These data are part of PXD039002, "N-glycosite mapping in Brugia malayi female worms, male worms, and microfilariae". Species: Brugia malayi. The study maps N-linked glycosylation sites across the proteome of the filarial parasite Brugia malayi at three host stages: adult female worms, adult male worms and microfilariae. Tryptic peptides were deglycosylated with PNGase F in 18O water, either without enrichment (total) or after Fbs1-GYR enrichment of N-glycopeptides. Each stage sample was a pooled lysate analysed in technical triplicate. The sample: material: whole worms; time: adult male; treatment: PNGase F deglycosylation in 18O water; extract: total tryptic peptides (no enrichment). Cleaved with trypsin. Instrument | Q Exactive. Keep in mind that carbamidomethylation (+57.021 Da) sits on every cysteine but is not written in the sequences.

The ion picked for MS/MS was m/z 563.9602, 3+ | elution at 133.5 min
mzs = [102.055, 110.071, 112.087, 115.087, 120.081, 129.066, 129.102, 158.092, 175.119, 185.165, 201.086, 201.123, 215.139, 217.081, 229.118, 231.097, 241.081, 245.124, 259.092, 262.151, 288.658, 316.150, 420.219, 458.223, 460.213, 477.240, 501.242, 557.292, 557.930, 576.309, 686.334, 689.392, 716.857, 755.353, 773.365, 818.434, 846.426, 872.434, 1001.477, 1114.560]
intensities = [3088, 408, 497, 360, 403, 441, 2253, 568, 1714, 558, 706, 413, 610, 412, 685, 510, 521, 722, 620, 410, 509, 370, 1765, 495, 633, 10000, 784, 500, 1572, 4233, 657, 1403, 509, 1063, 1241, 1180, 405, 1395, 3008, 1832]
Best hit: KAEEVESVELVGGTSR 99%
Error: +0.4 ppm
Cleavages seen: 11 of 15
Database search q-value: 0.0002
Protein's organism: Brugia malayi
Order not shown by the fragments: K1-E4, G13-T14
Peaks accounted for: 477.24 y5, 576.31 y6, 102.06 imm(E), 1001.48 b9, 1114.56 b10, 420.22 y4, 175.12 y1, 689.39 y7, 872.43 b8, 773.37 b7, 818.43 y8, 755.35 b7-H2O, 501.24 b9²⁺, 245.12 y2-NH3, 201.09 AE internal, 229.12 EV internal, 686.33 b6, 460.21 y5-NH3, 259.09 EE internal, 158.09 y1-NH3, 241.08 EE-H2O internal, 231.10 EE-CO internal, 288.66 y6²⁺, 557.29 b5, 112.09 imm(R-NH3), 458.22 b4, 201.12 EV-CO internal, 217.08 ES internal, 262.15 y2, 316.15 VES internal